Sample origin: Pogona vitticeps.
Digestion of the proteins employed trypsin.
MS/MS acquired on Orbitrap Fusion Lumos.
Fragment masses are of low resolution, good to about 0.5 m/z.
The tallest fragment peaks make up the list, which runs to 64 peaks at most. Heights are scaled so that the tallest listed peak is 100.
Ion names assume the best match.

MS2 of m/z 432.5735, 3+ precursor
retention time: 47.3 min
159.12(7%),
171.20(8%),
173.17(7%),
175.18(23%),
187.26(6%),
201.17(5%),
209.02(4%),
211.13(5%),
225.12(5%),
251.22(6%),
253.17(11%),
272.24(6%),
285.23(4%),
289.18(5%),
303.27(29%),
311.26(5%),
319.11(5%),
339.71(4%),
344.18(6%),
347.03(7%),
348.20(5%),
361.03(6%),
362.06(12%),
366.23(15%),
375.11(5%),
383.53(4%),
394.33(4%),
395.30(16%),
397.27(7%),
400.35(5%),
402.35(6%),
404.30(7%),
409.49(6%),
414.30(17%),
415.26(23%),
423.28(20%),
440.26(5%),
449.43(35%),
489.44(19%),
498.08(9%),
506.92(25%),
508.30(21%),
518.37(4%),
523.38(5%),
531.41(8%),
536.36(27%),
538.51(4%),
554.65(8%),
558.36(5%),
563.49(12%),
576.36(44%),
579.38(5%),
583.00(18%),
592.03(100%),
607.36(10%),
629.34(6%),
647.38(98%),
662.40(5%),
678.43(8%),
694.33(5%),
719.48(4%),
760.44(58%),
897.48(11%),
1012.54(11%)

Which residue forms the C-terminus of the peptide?
R, arginine.

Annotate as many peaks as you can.
y11++ = 592.03 | y6+ = 647.38 | y7+ = 760.44 | y5+ = 576.36 | y8++ = 449.43 | b5+ = 536.36 | y9++ = 506.92 | y1+ = 175.18 | a5+ = 508.30 | y4+ = 489.44 | y11-H2O++ = 583.00 | b8-H2O++ or y11+++ = 395.30 | y10++ = 563.49 | y9+ = 1012.54 | y8+ = 897.48 | b2+ = 171.20 | b8++ = 404.30 | y3+ = 402.35 | y6-H2O+ = 629.34 | y5-H2O+ = 558.36 | y2+ = 289.18 | b5-H2O+ = 518.37

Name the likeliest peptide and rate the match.
LGIDHLASSINR
Confidence: 99%

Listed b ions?
b2, b5 and b8.